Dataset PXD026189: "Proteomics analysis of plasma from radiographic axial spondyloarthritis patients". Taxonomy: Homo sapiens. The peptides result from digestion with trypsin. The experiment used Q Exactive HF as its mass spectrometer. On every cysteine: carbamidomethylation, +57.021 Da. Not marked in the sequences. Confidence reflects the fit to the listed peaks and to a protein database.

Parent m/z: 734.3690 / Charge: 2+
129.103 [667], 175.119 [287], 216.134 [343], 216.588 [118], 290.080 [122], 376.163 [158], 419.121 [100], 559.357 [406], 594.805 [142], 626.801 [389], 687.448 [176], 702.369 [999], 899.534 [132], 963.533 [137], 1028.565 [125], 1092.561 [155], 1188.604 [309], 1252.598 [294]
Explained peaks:
ion	m/z
y1	175.12
b2	216.13
int(CE)	290.08
b3	376.16
int(CEE)	419.12
y5	559.36
y10-64^2+	594.81
y10^2+	626.80
y6	687.45
p-64^2+	702.37
y8	963.53
y9-64	1028.57
y9	1092.56
y10-64	1188.60
y10	1252.60
Hits: {"SKCEEM(+15.99)KATVIR": 0.99}
Elemental formula: C59H106N18O21S2
Calculated monoisotopic mass: 1466.7221 Da
Precursor mass error: +0.9 ppm
Share of listed intensity explained: 82%
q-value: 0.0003